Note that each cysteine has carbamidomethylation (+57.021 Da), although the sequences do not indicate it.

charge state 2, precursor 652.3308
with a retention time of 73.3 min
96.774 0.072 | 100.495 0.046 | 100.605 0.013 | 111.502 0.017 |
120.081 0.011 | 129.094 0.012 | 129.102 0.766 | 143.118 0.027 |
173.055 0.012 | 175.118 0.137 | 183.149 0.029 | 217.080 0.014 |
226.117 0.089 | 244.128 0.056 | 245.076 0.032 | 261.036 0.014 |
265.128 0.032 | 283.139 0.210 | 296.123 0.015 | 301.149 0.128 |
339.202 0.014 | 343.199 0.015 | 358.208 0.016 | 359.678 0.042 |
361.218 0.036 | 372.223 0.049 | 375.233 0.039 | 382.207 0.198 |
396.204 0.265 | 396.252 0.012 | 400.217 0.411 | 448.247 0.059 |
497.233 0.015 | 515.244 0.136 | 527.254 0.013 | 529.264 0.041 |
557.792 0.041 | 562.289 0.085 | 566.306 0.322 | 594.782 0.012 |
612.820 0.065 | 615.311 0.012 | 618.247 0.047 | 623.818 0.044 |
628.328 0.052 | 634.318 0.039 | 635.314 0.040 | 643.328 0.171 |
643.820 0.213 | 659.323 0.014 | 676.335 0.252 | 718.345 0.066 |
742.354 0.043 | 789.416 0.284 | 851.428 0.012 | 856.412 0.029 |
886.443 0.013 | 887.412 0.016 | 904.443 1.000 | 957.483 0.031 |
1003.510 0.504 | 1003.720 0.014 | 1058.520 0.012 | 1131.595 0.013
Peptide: GDKVDLNNSSVR
Probability: 99%
Also possible: none found
Calculated mass: 1302.6528 Da
Neutral mass: 1302.647 Da
Order not shown by the fragments: S10-V11
Explained peaks: 173.055 b2, 175.118 y1, 244.128 int. DK, 283.139 b3-H2O, 301.149 b3, 361.218 y3, 372.223 a4, 382.207 b4-H2O, 400.217 b4, 448.247 y4, 497.233 b5-H2O, 515.244 b5, 557.792 y10-NH3 2+, 562.289 y5, 566.306 y10 2+, 615.311 y11-NH3 2+, 623.818 y11 2+, 628.328 b6, 643.328 p-H2O 2+, 643.820 p-NH3 2+, 676.335 y6, 789.416 y7, 856.412 b8, 887.412 y8-NH3, 904.443 y8, 1003.510 y9, 1131.595 y10

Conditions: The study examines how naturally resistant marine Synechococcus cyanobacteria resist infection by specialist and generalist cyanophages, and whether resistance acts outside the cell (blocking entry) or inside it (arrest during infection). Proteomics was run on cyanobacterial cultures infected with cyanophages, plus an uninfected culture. Experimental condition: organism: Synechococcus; treatment: cyanophage infection. Enzyme: trypsin. Note that the data were acquired on Q Exactive with HCD fragmentation.